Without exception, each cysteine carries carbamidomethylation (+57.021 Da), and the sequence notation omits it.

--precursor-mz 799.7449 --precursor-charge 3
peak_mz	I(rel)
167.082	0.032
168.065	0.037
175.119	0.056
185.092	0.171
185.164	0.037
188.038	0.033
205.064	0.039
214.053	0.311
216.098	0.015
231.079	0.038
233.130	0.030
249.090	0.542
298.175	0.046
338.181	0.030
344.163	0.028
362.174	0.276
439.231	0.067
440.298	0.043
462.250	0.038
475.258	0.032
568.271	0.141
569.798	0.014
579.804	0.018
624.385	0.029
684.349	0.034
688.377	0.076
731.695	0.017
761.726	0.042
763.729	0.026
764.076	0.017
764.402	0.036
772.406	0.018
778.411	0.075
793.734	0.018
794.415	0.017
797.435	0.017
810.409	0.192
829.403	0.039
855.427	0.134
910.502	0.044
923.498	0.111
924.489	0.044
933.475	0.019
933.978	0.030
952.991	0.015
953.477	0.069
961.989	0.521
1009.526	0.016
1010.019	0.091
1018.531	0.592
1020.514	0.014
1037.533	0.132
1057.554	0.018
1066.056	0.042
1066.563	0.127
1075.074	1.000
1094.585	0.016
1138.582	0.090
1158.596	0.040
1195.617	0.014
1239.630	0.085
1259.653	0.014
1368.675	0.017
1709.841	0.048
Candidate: TM[Oxidation]LLGRPPFETTNLK[GG]ETYR
Confidence in the match: 99%
PTMs: oxidation on M2 and a diglycine remnant of ubiquitin on K15; Calculated mass: 2396.2158 Da; Share of listed intensity explained: 84%; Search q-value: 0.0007; Protein: Serine/threonine-protein kinase PLK2 (Plk2, P53351); Location: 269-287; Protein's organism: Mus musculus; Neutral mass: 2396.213 Da; Peptide ends: one end was not made by the enzyme; Residues whose order the peaks leave open: T1-M2, P7-F9
Fragment annotation:
* 175.119 = y1
* 338.181 = y2
* 439.231 = y3
* 568.271 = y4
* 810.409 = y5
* 923.498 = y6
* 462.250 = y6++
* 1037.533 = y7
* 1138.582 = y8
* 569.798 = y8++
* 1239.630 = y9
* 1368.675 = y10
* 1709.841 = y13
* 855.427 = y13++
* 933.475 = y14++
* 961.989 = y15++
* 1018.531 = y16++
* 1075.074 = y17++
* 249.090 = b2
* 362.174 = b3
* 475.258 = b4
* 688.377 = b6
* 1158.596 = b10
* 579.804 = b10++
* 1259.653 = b11
* 794.415 = b14++
* 1020.514 = y7-NH3
* 952.991 = y15-H2O++
* 953.477 = y15-NH3++
* 1009.526 = y16-H2O++
* 1010.019 = y16-NH3++
* 1066.563 = y17-NH3++
* 185.092 = b2-CH4SO
* 231.079 = b2-H2O
* 298.175 = b3-CH4SO
* 344.163 = b3-H2O
* 624.385 = b6-CH4SO
* 778.411 = p-CH4SO+++
* 793.734 = p-H2O+++
* 216.098 = int(TN)
* 440.298 = int(LLGR)
* 933.978 = y14++ iso1

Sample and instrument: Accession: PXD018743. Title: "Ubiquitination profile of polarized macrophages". The sample derives from Mus musculus. Digested with trypsin. The mass spectrometer used was Q Exactive, with HCD as the fragmentation method.